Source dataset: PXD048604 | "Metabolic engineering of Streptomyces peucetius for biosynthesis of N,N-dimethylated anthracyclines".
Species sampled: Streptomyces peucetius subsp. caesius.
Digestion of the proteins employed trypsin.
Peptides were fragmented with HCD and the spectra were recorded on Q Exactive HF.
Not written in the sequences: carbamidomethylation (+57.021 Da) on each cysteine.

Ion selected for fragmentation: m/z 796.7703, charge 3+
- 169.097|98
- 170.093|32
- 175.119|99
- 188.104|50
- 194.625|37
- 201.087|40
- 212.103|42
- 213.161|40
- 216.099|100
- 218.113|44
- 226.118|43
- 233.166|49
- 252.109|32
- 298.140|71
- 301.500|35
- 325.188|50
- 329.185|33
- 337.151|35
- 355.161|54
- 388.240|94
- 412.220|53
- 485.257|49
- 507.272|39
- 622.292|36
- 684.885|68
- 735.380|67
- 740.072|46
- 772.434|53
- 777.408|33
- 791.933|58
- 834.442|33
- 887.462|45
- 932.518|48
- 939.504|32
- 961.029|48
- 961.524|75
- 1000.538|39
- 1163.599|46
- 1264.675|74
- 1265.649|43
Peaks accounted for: 175.12 [y1], 194.63 [y3^2], 226.12 [int. GPA], 298.14 [int. PAE], 355.16 [int. PAEG], 388.24 [y3], 485.26 [y4-18], 684.89 [y13^2], 740.07 [y22^3], 791.93 [y15^2], 932.52 [y18^2], 961.03 [y19^2], 961.52 [y19^2 iso1]
Peptide call: VAPAEGPALVDTPGADVILVDGRR
Estimated probability: 0.90
Other candidates: -
Formula: C104H174N30O34
Calculated monoisotopic mass: 2387.2809 Da
Explained intensity: 38%
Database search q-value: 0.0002
Organism: Streptomyces peucetius
Neutral mass: 2387.289 Da
Residues whose order the peaks leave open: V1-A2, P3-E5, P7-L9, V10-D11, T12-D21, G22-R23